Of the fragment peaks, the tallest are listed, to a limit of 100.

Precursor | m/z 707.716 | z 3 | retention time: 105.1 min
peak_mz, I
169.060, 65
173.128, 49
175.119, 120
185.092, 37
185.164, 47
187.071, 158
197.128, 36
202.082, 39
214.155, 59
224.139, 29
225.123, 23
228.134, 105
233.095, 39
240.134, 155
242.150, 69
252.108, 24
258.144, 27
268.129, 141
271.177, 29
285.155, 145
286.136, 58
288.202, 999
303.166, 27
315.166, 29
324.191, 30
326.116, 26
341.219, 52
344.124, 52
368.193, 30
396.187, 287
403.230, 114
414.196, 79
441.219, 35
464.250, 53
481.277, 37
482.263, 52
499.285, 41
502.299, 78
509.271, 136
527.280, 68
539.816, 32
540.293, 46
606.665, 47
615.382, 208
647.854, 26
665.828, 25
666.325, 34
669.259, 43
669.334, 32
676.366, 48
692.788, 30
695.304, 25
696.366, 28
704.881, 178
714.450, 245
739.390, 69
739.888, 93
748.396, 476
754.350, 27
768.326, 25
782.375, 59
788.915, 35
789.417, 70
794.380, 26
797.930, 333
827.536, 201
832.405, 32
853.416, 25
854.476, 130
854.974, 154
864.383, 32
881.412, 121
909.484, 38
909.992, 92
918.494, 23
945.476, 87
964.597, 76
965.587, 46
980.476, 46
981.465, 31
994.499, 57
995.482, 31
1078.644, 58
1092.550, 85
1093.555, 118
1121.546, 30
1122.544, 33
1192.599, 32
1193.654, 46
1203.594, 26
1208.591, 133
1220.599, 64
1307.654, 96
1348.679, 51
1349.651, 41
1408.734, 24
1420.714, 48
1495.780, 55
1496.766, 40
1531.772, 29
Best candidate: EGVQLVSGGTDNHLVLVDLR, probability 0.99
Theoretical neutral mass: 2120.1226 Da; Intensity explained: 69%; Source protein: Serine hydroxymethyltransferase (glyA, A0ABM5M243); Location: 299-318; Species: Bacillus atrophaeus; Precursor neutral mass: 2120.126 Da; Order not fixed by the main ion series: E1-G2
Fragment annotation:
  175.119 y1
  288.202 y2
  403.230 y3
  502.299 y4
  615.382 y5
  714.450 y6
  827.536 y7
  964.597 y8
  1078.644 y9
  539.816 y9^2
  1193.654 y10
  647.854 y11^2
  676.366 y12^2
  1408.734 y13
  704.881 y13^2
  1495.780 y14
  748.396 y14^2
  797.930 y15^2
  854.476 y16^2
  918.494 y17^2
  187.071 b2
  286.136 b3
  414.196 b4
  527.280 b5
  271.177 y2-NH3
  739.390 y14-H2O^2
  739.888 y14-NH3^2
  788.915 y15-H2O^2
  789.417 y15-NH3^2
  909.484 y17-H2O^2
  909.992 y17-NH3^2
  169.060 b2-H2O
  268.129 b3-H2O
  396.187 b4-H2O
  509.271 b5-H2O
  696.366 b7-NH3
  258.144 a3
  499.285 a5
  202.082 int. SGG
  214.155 int. QL-CO
  228.134 int. VQ
  242.150 int. QL
  252.108 int. NH
  285.155 int. GVQ
  341.219 int. VQL
  854.974 y16^2 M+1
Apparently also in the isolation window: EMTVSNIQQFYLEVHER/3 at m/z 708.35, with y3 441.219, y5 669.334, y7 945.476, y8 1092.550, y9 1220.599

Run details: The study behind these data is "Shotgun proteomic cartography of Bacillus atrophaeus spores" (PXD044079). Organism of origin: Bacillus atrophaeus ATCC 9372. Sample details: strain: ATCC 9372; material: spores; extract: SDS-PAGE single band, trypsin digest. For digestion, trypsin was used. Recorded on Q Exactive HF.